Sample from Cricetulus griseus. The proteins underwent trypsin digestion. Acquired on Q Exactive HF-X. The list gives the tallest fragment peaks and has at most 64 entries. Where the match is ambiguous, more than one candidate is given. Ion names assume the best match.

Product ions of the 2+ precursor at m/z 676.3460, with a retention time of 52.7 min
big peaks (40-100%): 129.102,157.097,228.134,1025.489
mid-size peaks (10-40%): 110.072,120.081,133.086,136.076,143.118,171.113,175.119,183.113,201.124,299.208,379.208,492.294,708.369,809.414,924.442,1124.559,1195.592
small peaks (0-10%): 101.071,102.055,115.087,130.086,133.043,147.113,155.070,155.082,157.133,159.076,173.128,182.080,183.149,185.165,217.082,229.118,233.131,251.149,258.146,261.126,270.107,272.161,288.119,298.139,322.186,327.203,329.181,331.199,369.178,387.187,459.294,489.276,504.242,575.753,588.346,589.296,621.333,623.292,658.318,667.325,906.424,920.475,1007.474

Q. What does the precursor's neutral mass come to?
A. Applying (m/z − 1.00728) × 2 yields 1350.677 Da.

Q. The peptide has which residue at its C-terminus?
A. Arginine (R)

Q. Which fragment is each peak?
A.
  175.119 y1 +R
  322.186 y2 +F
  379.208 y3 +G
  492.294 y4 +L
  621.333 y5 +E
  708.369 y6 +S
  809.414 y7 +T
  924.442 y8 +N(deam)
  1025.489 y9 +T
  1124.559 y10 +V
  1195.592 y11 +A
  157.097 b2 +GV
  228.134 b3 +A
  327.203 b4 +V
  906.424 y8-H2O
  1007.474 y9-H2O
  504.242 y9-H2O²⁺
  589.296 y11-H2O²⁺
  129.102 a2
  299.208 a4
  143.118 int(VA-CO)
  171.113 int(VA)
  173.128 int(VT-CO)
  183.113 int(VT-H2O)
  201.124 int(VT)
  217.082 int(TN(deam))
  272.161 int(AVT)
  387.187 int(AVTN(deam))
  102.055 imm. E
  120.081 imm. F

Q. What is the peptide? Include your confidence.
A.
1. GVAVTN(deam)TSELGFR - confident

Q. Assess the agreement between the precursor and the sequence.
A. The calculated m/z is 676.3462, so the error is -0.4 ppm.

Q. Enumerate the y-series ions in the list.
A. y1, y2, y3, y4, y5, y6, y7, y8, y9, y10 and y11.

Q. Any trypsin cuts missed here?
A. Missed sites: 0.

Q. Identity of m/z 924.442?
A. Peak m/z 924.442 -> y8: the last 8 residues (NTSELGFR), charge 1+.